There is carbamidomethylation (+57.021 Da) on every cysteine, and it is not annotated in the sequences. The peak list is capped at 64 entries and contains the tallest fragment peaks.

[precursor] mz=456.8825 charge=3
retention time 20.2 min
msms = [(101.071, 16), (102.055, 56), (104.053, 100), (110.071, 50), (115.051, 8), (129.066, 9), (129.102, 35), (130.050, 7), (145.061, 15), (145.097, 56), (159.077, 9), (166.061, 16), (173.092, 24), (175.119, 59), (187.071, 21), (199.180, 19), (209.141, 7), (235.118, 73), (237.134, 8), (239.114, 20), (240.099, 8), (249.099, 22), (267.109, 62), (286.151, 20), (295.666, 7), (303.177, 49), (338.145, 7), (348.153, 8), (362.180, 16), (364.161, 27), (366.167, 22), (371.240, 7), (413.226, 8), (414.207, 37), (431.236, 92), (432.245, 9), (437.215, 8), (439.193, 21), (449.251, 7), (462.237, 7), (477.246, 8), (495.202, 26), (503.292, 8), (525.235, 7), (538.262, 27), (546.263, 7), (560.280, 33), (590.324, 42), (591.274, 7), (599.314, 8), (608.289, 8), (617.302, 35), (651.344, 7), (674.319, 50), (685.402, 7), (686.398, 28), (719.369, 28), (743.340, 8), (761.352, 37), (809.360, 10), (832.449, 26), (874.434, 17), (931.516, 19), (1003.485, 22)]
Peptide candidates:
#1 MPHELSGGEQQR: 0.99
PTMs: none; Bond coverage: 9 of 11; From protein: Cell division ATP-binding protein FtsE (ftsE, A0A4Y4B7T2); Protein positions: 135-146; Precursor neutral mass: 1367.626 Da; Order not shown by the fragments: M1-H3
Peak annotations: 175.119: y1, 303.177: y2, 431.236: y3, 560.280: y4, 617.302: y5, 674.319: y6, 761.352: y7, 874.434: y8, 1003.485: y9, 495.202: b4, 608.289: b5, 809.360: b8, 286.151: y2-NH3, 413.226: y3-H2O, 414.207: y3-NH3, 743.340: y7-H2O, 348.153: b3-H2O, 115.051: internal GG, 145.061: internal SG, 159.077: internal GE-CO, 187.071: internal GE, 235.118: internal PH, 239.114: internal HE-CO, 249.099: internal HE-H2O, 267.109: internal HE, 364.161: internal PHE, 477.246: internal PHEL, 101.071: imm Q, 102.055: imm E, 104.053: imm M, 110.071: imm H
Another precursor seems to contribute: TAEHVIESAERK [z=3] - 173.092: b2, 439.193: b4, 503.292: y4, 538.262: b5, 590.324: y5, 651.344: b6, 719.369: y6, 832.449: y7, 931.516: y8

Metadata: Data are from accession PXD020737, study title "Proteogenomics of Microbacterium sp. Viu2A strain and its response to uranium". Species sampled: Microbacterium sp. Shotgun proteomics of the bacterium Microbacterium sp. Viu2A exposed to 10 µM uranyl nitrate versus an unexposed control. Cells were sampled 30 min, 4 h and 24 h after exposure, and proteins were identified against a database derived from the strain's complete genome. The sample: strain: Viu2A. The peptides result from digestion with trypsin. Data acquired on Q Exactive HF.